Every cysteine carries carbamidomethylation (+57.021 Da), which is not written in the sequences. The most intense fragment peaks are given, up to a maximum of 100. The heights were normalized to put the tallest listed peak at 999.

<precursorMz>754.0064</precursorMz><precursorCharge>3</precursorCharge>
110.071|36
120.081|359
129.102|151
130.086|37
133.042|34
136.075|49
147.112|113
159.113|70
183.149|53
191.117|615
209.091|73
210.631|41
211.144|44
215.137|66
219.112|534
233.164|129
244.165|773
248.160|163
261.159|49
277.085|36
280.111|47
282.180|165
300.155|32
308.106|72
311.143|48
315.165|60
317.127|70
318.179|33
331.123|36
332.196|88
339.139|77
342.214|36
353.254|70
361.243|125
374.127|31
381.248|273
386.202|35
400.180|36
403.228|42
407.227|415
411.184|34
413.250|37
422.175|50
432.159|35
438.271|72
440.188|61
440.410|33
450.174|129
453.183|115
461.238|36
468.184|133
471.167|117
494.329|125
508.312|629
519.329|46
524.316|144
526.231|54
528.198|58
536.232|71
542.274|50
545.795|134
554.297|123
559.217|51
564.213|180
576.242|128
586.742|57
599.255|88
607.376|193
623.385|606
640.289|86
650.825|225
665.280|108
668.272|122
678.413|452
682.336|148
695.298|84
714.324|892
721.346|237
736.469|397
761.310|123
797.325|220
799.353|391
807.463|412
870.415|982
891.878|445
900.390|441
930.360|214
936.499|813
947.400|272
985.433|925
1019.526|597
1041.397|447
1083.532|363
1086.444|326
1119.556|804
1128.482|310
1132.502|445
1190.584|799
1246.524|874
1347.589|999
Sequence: AFIEGGSHNTNFDGVCFYPK
Match confidence: 99%
Mods: only the fixed ones
Molecular formula: C102H142N26O31S
Mass error: -3.6 ppm
Share of listed intensity explained: 39%
Bonds covered: 12 of 19
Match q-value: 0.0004
Source protein: FAD-binding domain-containing protein (PPAR00522_LOCUS5801, A0A7S0UUD0)
Neutral mass: 2258.997 Da
Order not shown by the fragments: A1-F2, G5-N9, T10-N11, G14-V15
Fragment assignments:
147.11 → y1
244.17 → y2
407.23 → y3
554.30 → y4
714.32 → y5
870.42 → y7
985.43 → y8
1132.50 → y9
1347.59 → y11
900.39 → y16 2+
219.11 → b2
332.20 → b3
461.24 → b4
129.10 → y1-H2O
130.09 → y1-NH3
891.88 → y16-NH3 2+
191.12 → a2
300.16 → internal IEG
317.13 → internal GVC
331.12 → internal EGGS
339.14 → internal SHN
440.19 → internal SHNT
471.17 → internal CFY
110.07 → immonium H
120.08 → immonium F
133.04 → immonium C(cam)
136.08 → immonium Y

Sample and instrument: Sampled organism(s): Polytomella sp. SAG 198.80. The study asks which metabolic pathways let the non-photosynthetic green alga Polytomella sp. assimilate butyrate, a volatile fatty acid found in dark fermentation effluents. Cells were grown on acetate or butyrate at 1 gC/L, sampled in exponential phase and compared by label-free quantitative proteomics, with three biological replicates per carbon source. Recorded for this sample: strain: SAG 198.80; material: cells; medium: HBP medium with butyrate (1 gC/L); time: exponential growth phase. The proteins had been digested by trypsin. Instrument = Q Exactive HF.